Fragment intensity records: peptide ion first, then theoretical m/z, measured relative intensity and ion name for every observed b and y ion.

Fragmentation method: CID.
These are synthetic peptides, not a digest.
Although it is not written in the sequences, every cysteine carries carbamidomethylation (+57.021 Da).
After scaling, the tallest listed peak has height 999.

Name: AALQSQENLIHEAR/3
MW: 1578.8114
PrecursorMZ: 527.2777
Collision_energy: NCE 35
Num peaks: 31
175.1190 4 y1
188.1030 18 y3²⁺
246.1561 7 y2
256.1656 84 b3
313.1745 20 y5²⁺
369.7165 17 y6²⁺
375.1987 12 y3
384.2242 52 b4
426.7379 36 y7²⁺
471.2562 27 b5
491.2592 106 y8²⁺
512.2576 53 y4
555.2885 93 y9²⁺
598.8046 999 y10²⁺
599.3148 999 b6
603.3173 4 b11²⁺
625.3416 17 y5
662.8339 671 y11²⁺
667.8386 8 b12²⁺
719.3759 598 y12²⁺
728.3574 10 b7
738.4257 7 y6
754.8944 31 y13²⁺
842.4003 6 b8
852.4686 11 y7
955.4843 9 b9
981.5112 4 y8
1068.5684 2 b10
1109.5698 1 y9
1196.6018 1 y10
1205.6273 1 b11

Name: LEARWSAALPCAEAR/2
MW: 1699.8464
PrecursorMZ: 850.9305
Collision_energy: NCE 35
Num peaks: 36
243.1339 1 b2
246.1561 19 y2
314.1711 5 b3
375.1987 4 y3
443.2325 1 b8²⁺
444.2238 7 y8²⁺
446.2358 6 y4
470.2722 22 b4
523.2584 1 y10²⁺
548.3009 2 b10²⁺
606.2664 4 y5
616.2980 3 y11²⁺
628.3162 12 b11²⁺
656.3515 8 b5
694.3486 13 y12²⁺
703.3192 111 y6
728.3561 7 b13²⁺
729.8672 999 y13²⁺
743.3835 10 b6
763.8746 3 b14²⁺
794.3884 10 y14²⁺
814.4206 17 b7
816.4033 35 y7
885.4577 22 b8
887.4404 36 y8
958.4775 31 y9
998.5418 100 b9
1045.5095 52 y10
1095.5946 3 b10
1231.5889 72 y11
1255.6252 6 b11
1326.6624 8 b12
1387.6899 1 y12
1455.7050 89 b13
1458.7271 2 y13
1526.7421 20 b14

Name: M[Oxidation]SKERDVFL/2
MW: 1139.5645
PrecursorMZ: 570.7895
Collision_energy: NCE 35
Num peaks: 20
235.0747 43 b2
279.1703 156 y2
325.1870 18 y5²⁺
363.1697 15 b3
378.2387 34 y3
382.1738 113 b6²⁺
431.7080 188 b7²⁺
453.7558 82 y7²⁺
492.2122 34 b4
493.2657 29 y4
497.2718 55 y8²⁺
505.2422 999 b8²⁺
648.3134 27 b5
649.3668 53 y5
763.3403 125 b6
778.4094 112 y6
862.4088 212 b7
906.5043 47 y7
993.5364 15 y8
1009.4772 82 b8

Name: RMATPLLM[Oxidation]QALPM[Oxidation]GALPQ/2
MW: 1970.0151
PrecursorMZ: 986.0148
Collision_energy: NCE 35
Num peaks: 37
288.1489 2 b2
357.2133 41 y3
359.1860 8 b3
428.2504 14 y4
460.2337 52 b4
485.2718 12 y5
557.2864 2 b5
565.2964 5 b10²⁺
632.3073 32 y6
670.3649 53 b12²⁺
670.3705 53 b6
729.3600 657 y7
743.8826 8 b13²⁺
772.3933 28 b14²⁺
783.4545 99 b7
807.9119 206 b15²⁺
842.4440 141 y8
864.4539 799 b16²⁺
912.9803 176 b17²⁺
913.4811 87 y9
930.4899 54 b8
1041.5398 28 y10
1058.5486 44 b9
1129.5857 138 b10
1188.5752 44 y11
1242.6697 999 b11
1301.6592 27 y12
1339.7225 12 b12
1414.7433 3 y13
1486.7579 18 b13
1511.7960 76 y14
1543.7793 15 b14
1612.8438 23 y15
1614.8164 125 b15
1683.8809 3 y16
1727.9005 728 b16
1824.9532 5 b17

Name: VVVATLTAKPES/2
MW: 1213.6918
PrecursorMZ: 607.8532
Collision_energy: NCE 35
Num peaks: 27
199.1441 128 b2
235.0925 9 y2
298.2125 68 b3
316.6661 1 y6²⁺
332.1452 999 y3
369.2496 65 b4
373.2082 3 y7²⁺
442.2842 58 b9²⁺
460.2402 636 y4
470.2973 96 b5
490.8106 48 b10²⁺
508.7848 75 y10²⁺
531.2773 403 y5
555.3319 178 b11²⁺
558.3190 7 y11²⁺
583.3813 303 b6
632.3250 676 y6
684.4291 229 b7
745.4091 205 y7
755.4662 636 b8
846.4567 212 y8
883.5612 930 b9
917.4938 158 y9
980.6139 7 b10
1016.5623 211 y10
1109.6565 78 b11
1115.6306 2 y11

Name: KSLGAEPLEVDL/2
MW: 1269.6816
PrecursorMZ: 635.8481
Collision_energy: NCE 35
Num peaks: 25
216.1343 8 b2
247.1288 237 y2
329.2183 18 b3
342.1898 8 b7²⁺
346.1973 91 y3
386.2398 10 b4
398.7318 6 b8²⁺
457.2769 230 b5
463.2531 95 b9²⁺
475.2399 43 y4
512.7873 208 b10²⁺
570.3008 999 b11²⁺
586.3195 434 b6
588.3239 7 y5
683.3723 47 b7
685.3767 392 y6
796.4564 153 b8
814.4193 122 y7
885.4564 6 y8
925.4989 437 b9
942.4778 27 y9
1024.5674 713 b10
1055.5619 15 y10
1139.5942 71 b11
1142.5940 2 y11

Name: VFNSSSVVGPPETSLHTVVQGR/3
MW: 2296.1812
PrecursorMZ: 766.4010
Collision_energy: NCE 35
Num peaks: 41
232.1404 1 y2
247.1441 9 b2
330.1954 3 y6²⁺
360.1990 3 y3
361.1870 13 b3
448.2191 11 b4
455.2669 6 y8²⁺
459.2674 6 y4
498.7829 10 y9²⁺
535.2511 20 b5
549.3067 6 y10²⁺
558.3358 5 y5
622.2831 14 b6
659.3835 9 y6
662.3544 10 y12²⁺
710.8808 622 y13²⁺
721.3515 67 b7
739.3915 999 y14²⁺
788.9257 801 y15²⁺
796.4424 5 y7
819.9097 3 b16²⁺
820.4199 113 b8
838.4600 163 y16²⁺
870.4336 4 b17²⁺
877.4414 104 b9
881.9760 216 y17²⁺
909.5265 4 y8
919.9678 7 b18²⁺
925.4919 97 y18²⁺
969.0080 77 y19²⁺
969.5020 77 b19²⁺
974.4942 1 b10
1026.0294 149 y20²⁺
1033.5312 7 b20²⁺
1071.5470 8 b11
1097.6062 4 y10
1099.5636 4 y21²⁺
1200.5895 2 b12
1226.6488 1 y11
1301.6372 2 b13
1323.7015 2 y12